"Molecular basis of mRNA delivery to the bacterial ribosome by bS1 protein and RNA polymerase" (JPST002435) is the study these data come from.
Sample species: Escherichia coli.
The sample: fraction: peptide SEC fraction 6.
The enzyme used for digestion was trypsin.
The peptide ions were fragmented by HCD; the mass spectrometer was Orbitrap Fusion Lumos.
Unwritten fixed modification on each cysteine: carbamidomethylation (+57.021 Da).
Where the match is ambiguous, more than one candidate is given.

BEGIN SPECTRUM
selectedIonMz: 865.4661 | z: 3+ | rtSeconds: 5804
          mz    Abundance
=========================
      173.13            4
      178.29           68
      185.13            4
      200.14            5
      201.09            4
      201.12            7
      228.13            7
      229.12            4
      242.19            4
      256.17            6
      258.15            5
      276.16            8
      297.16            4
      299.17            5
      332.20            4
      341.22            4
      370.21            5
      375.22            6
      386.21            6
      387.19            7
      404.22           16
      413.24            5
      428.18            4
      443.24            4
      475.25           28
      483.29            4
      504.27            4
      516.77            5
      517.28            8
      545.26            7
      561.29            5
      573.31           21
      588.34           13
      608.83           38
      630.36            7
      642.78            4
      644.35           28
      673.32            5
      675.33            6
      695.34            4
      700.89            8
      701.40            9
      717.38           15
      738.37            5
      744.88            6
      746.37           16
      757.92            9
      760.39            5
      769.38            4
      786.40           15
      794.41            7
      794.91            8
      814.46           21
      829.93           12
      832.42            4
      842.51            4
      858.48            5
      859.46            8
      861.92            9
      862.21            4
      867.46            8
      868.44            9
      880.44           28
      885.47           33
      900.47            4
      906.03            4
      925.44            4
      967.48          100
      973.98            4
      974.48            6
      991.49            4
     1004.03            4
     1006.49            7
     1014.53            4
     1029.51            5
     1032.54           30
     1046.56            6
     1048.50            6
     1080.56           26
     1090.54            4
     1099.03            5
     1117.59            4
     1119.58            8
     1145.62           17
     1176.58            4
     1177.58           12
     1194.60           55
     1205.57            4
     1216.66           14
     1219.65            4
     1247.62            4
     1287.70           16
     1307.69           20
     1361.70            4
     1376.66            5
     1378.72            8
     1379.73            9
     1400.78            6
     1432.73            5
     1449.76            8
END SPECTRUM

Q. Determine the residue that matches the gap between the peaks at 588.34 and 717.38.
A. The step is 129.04; glutamate (E) has residue mass 129.04 and matches it.

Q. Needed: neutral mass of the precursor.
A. Applying (m/z − 1.00728) × 3 yields 2593.376 Da.

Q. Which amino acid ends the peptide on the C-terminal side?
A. K, lysine.

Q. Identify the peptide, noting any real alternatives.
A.
  VTNTEQLVFIAALNISYELAQEK 99%

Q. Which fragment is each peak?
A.
ion	m/z
y8	967.48
y10	1194.60
b8	885.47
b9	1032.54
y4	475.25
y7	880.44
y9	1080.56
y11	1307.69
b10	1145.62
y3	404.22
b12	1287.70
y6	717.38
b7	786.40
b11	1216.66
y5	588.34
y10-17	1177.58
b8-17	868.44
y12 M+1	1379.73
y2	276.16
y12	1378.72
b8-18	867.46
parent-18^3+	859.46
y13	1449.76
b2	201.12
b5	545.26
internal LN	228.13
y3-17	387.19
internal IAA	256.17
b13	1400.78
y3-18	386.21
y13-17	1432.73
internal LN-28	200.14
b6	673.32
internal AALN	370.21
internal ALN	299.17
y2-18	258.15
b9-18	1014.53
b7-17	769.38
y12-17	1361.70
a2	173.13
internal IA	185.13
b3-18	297.16
internal QLV	341.22
internal FIA	332.20

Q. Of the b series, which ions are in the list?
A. b2, b5, b6, b7, b8, b9, b10, b11, b12 and b13.